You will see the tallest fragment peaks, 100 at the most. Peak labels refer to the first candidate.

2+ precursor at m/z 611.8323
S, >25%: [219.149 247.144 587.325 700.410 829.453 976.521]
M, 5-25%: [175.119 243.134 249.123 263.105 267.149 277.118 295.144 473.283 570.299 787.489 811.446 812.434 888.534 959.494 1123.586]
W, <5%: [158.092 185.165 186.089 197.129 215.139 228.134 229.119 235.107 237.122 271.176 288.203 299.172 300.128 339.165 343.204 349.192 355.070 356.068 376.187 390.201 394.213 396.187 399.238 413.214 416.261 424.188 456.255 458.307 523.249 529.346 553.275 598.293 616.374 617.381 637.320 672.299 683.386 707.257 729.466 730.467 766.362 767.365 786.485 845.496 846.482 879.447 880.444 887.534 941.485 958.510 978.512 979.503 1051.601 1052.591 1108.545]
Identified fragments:
y1 +R 175.12
y2 +L 288.20
y3 +Q 416.26
y4 +G 473.28
y5 +N 587.33
y6 +L 700.41
y7 +E 829.45
y8 +F 976.52
y9 +F 1123.59
b2 +VF 247.14
b3 +F 394.21
y1-NH3 158.09
y2-NH3 271.18
y3-NH3 399.24
y4-NH3 456.26
y5-NH3 570.30
y6-NH3 683.39
y7-H2O 811.45
y8-H2O 958.51
y8-NH3 959.49
a2 219.15
internal-EL-CO 215.14
internal-LN 228.13
internal-EL 243.13
internal-FE-CO 249.12
internal-FF-CO 267.15
internal-FE 277.12
internal-FF 295.14
internal-GQL 299.17
internal-NGQ 300.13
internal-FEL 390.20
internal-LNGQ 413.21
internal-FFE 424.19
First choice: VFFELNGQLR
How sure: 0.99
Modified residues: none | Theoretical neutral mass: 1221.6506 Da | Mass error: -0.5 ppm | Cleavages seen: 9 of 9 | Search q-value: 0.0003 | Organism: Homo sapiens | Stretches of unproven order: none

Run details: Biological source: Homo sapiens. Sample details: material: cells; extract: streptavidin pull-down of biotinylated proteins. Enzyme used for proteolysis: trypsin. Which instrument? Q Exactive HF. Fragments with a clear isotope pattern were recalculated as singly charged ions.